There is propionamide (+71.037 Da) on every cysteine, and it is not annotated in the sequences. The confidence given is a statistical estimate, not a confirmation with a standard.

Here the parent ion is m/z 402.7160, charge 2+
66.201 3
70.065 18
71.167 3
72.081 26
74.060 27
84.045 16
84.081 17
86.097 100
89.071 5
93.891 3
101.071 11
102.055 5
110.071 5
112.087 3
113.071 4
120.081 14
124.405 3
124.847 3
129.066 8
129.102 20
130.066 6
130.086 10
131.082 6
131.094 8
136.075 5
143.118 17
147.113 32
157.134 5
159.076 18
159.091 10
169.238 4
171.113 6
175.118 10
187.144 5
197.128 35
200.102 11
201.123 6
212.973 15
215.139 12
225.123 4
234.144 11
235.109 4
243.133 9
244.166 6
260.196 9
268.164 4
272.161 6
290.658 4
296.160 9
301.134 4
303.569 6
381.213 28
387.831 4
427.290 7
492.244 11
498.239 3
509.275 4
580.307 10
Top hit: [-17.0265]-QIAQFSK
ID confidence: very high
Modified residues: cyclisation to pyroglutamate on the N-terminus; Calculated mass: 803.4178 Da; Precursor error: -0.4 ppm; Matched intensity: 54%; Bond coverage: 5 of 6; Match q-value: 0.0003; Species: Bos taurus
Fragment matches: 147.113 = y1; 234.144 = y2; 381.213 = y3; 509.275 = y4; 580.307 = y5; 290.658 = y5++; 225.123 = b2; 296.160 = b3; 129.102 = y1-H2O; 130.086 = y1-NH3; 492.244 = y4-NH3; 84.045 = a1; 197.128 = a2; 268.164 = a3; 200.102 = int(AQ); 235.109 = int(FS); 84.081 = imm K-NH3; 86.097 = imm L/I; 101.071 = imm Q; 120.081 = imm F

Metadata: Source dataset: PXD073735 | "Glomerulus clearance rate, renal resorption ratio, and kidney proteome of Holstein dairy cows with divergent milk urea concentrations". The origin of the sample is Bos taurus. Conditions of this sample: strain: German Holstein; material: kidney cortex and medulla; medium: total mixed ration, 15% crude protein. The enzyme used for digestion was trypsin. Analysis was carried out on Q Exactive HF.